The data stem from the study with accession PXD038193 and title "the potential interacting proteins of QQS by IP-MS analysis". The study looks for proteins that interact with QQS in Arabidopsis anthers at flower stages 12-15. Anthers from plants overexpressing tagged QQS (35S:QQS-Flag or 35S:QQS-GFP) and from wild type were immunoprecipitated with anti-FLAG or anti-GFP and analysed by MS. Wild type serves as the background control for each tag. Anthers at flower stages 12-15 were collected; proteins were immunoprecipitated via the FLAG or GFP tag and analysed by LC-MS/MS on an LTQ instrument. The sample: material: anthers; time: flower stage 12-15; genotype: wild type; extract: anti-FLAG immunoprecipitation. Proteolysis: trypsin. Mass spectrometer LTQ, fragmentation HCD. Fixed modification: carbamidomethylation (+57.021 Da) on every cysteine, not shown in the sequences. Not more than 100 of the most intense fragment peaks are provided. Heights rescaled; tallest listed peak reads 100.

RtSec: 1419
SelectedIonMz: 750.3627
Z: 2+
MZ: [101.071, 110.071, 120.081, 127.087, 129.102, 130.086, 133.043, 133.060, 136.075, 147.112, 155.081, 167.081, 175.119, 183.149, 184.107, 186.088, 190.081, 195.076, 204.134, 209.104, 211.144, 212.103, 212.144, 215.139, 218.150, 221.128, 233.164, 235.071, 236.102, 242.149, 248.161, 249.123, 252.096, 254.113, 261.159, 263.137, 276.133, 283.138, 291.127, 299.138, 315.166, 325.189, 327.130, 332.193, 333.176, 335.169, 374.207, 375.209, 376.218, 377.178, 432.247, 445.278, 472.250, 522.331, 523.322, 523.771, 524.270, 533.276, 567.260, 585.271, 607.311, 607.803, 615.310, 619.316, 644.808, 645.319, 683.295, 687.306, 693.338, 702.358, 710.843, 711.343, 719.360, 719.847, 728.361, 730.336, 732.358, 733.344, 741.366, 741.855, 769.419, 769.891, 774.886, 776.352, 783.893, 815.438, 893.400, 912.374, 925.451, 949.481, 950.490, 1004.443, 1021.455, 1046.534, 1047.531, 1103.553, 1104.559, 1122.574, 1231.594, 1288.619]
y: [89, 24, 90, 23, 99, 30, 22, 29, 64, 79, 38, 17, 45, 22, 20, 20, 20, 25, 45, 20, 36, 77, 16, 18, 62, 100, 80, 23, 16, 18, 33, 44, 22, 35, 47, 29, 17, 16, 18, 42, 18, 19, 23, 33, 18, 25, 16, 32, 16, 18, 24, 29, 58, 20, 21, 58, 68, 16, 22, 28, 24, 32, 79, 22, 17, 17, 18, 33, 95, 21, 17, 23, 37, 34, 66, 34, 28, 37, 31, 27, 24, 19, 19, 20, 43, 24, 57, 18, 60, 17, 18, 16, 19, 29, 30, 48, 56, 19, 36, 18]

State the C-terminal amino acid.
Lysine, written K.

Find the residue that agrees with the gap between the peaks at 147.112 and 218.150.
Gap 71.038: alanine (A), residue mass 71.037.

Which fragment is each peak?
147.112 y1+ +K, 218.150 y2+ +A, 333.176 y3+ +D, 615.310 y7+, 730.336 y8+ +D, 893.400 y9+ +Y, 1021.455 y10+ +Q, 1231.594 y12+ +PL, 1288.619 y13+ +G, 644.808 y13++, 693.338 y14++ +P, 212.103 b2+ +NP, 129.102 y1-H2O+, 130.086 y1-NH3+, 315.166 y3-H2O+, 195.076 b2-NH3+, 252.096 b3-NH3+, 184.107 a2+, 283.138 int(GPGA), 327.130 int(DGPG), 101.071 imm. Q, 136.075 imm. Y

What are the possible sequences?
- NPGPLQYDGPGADAK: 0.99

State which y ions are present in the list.
y1, y2, y3, y7, y8, y9, y10, y12, y13 and y14.

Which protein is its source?
Pyrophosphate--fructose 6-phosphate 1-phosphotransferase subunit alpha 1 (PFP-ALPHA1, Q9SYP2), residues 539 to 553 (shared; other genes: 1).

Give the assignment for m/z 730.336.
The peak at m/z 730.336 is assigned to y8+, which represents the last 8 residues (DGPGADAK), charge 1+.